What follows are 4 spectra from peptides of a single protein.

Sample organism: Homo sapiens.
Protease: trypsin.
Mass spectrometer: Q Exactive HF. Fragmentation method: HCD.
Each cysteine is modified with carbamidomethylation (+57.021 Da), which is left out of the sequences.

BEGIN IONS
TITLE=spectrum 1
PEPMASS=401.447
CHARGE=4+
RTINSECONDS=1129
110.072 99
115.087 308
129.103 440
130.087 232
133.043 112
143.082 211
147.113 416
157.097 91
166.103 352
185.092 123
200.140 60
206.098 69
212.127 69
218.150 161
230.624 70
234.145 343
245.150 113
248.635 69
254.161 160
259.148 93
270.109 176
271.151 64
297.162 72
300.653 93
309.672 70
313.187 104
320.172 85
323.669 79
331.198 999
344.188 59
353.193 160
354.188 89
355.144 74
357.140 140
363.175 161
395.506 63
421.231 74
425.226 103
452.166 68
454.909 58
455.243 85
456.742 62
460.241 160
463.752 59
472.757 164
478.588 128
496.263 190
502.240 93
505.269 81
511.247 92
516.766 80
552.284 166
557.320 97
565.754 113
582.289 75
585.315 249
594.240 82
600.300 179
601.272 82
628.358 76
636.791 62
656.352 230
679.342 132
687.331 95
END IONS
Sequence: AANRT(ph)PPKSPGDPSK, high, 99%
Peak assignments:
115.087 a2
129.103 y1-H2O
130.087 y1-NH3
143.082 b2
147.113 y1
157.097 y3-H2O 2+
166.103 y3 2+
185.092 internal-SP
234.145 y2
248.635 b5-H3PO4 2+
270.109 internal-PGD
271.151 internal-NR
297.162 b6-H3PO4 2+
300.653 y6 2+
313.187 y3-H2O
331.198 y3
357.140 internal-SPGD
452.166 internal-NRT(ph)
456.742 y9 2+
496.263 b5-H3PO4
502.240 b9 2+
505.269 y10 2+
511.247 y14 3+
582.289 y6-H2O
594.240 b5
600.300 y6
636.791 b12 2+
687.331 y7

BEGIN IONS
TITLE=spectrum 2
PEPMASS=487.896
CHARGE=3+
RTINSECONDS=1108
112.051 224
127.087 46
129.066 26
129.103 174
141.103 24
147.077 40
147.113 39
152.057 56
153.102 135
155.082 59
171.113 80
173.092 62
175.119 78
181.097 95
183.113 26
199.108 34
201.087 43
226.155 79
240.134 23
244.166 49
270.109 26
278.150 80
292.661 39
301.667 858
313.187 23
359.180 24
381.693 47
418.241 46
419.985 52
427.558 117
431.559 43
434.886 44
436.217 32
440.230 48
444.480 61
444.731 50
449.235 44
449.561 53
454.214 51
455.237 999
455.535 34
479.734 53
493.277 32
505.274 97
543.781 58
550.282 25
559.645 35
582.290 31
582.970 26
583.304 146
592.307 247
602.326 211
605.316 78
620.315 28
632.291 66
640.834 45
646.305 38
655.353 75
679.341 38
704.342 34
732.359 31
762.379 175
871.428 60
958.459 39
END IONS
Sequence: T(ph)PPKSPGDPSKDR, high, 99%
Peak assignments:
127.087 internal-PG-CO
155.082 internal-PG
175.119 y1
181.097 b2-H3PO4
226.155 internal-PK
270.109 internal-PGD
278.150 b3-H3PO4
292.661 y5-H2O 2+
301.667 y5 2+
313.187 internal-PKS
359.180 y6 2+
381.693 b8-H3PO4 2+
418.241 y3
427.558 y12 3+
436.217 y8 2+
455.237 parent-H3PO4 3+
479.734 y9 2+
493.277 b5-H3PO4
505.274 y4
543.781 y10 2+
582.290 internal-PKSPGD
583.304 y11-H2O 2+
592.307 y11 2+
602.326 y5
640.834 y12 2+
762.379 b8-H3PO4
871.428 y8
958.459 y9

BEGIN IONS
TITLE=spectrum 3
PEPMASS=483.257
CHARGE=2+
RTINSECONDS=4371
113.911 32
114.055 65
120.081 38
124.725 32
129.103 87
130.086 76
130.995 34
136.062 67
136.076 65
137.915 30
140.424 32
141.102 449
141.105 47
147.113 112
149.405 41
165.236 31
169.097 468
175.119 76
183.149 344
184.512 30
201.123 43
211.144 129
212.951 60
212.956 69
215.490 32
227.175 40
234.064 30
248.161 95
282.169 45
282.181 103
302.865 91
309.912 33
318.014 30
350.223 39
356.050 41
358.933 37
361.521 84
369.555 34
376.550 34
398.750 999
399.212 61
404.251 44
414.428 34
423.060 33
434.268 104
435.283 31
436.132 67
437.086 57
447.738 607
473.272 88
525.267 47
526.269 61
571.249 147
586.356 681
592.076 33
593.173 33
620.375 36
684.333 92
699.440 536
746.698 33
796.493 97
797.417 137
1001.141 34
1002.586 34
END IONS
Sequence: APIIS(ph)GVTK, high, 99%
Peak assignments:
129.103 y1-H2O
130.086 y1-NH3
141.102 a2
147.113 y1
169.097 b2
183.149 internal-PI-CO
201.123 internal-VT
211.144 internal-PI
227.175 internal-II
248.161 y2
282.181 b3
350.223 y7-H3PO4 2+
398.750 y8-H3PO4 2+
399.212 y7 2+
404.251 y4
434.268 parent-H3PO4 2+
447.738 y8 2+
473.272 y5-H3PO4
571.249 y5
586.356 y6-H3PO4
620.375 b7-H3PO4
684.333 y6
699.440 y7-H3PO4
796.493 y8-H3PO4
797.417 y7

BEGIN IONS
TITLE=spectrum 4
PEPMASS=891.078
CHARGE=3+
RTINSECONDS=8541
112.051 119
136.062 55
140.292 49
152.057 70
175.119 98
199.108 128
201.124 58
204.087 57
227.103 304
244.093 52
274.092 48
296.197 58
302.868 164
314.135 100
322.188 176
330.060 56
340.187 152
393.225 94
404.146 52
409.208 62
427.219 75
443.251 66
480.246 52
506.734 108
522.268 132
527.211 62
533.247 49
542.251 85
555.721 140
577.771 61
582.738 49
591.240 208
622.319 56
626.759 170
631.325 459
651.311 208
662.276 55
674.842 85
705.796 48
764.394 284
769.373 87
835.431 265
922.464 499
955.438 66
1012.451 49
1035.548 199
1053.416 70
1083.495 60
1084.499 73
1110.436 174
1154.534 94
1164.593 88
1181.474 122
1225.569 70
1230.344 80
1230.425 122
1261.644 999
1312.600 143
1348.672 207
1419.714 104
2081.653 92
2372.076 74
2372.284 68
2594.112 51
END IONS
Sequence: LSLES(ph)EGAGEGAAASPELSALEEAFR, high, 98%
Peak assignments:
175.119 y1
199.108 internal-PE-CO
201.124 b2
227.103 internal-PE
244.093 internal-GEG
296.197 b3-H2O
314.135 internal-SPE
322.188 y2
340.187 internal-PEL
393.225 y3
427.219 internal-SPEL
443.251 b4
522.268 y4
622.319 y11-H2O 2+
631.325 y11 2+
651.311 y5
674.842 y12 2+
764.394 y6
769.373 b8-H3PO4
835.431 y7
922.464 y8
955.438 b10-H3PO4
1012.451 b11-H3PO4
1035.548 y9
1053.416 b10
1083.495 b12-H3PO4
1084.499 b12-H3PO4 isotope
1110.436 b11
1154.534 b13-H3PO4
1164.593 y10
1181.474 b12
1225.569 b14-H3PO4
1261.644 y11
1312.600 b15-H3PO4
1348.672 y12
1419.714 y13

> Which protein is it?
Tubulin polymerization-promoting protein (TPPP, O94811).

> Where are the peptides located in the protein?
AANRTPPKSPGDPSK (10-24), TPPKSPGDPSKDR (14-26), LSLESEGAGEGAAASPELSALEEAFR (31-56), APIISGVTK (148-156).

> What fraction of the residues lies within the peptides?
52 of its 219 residues (24%).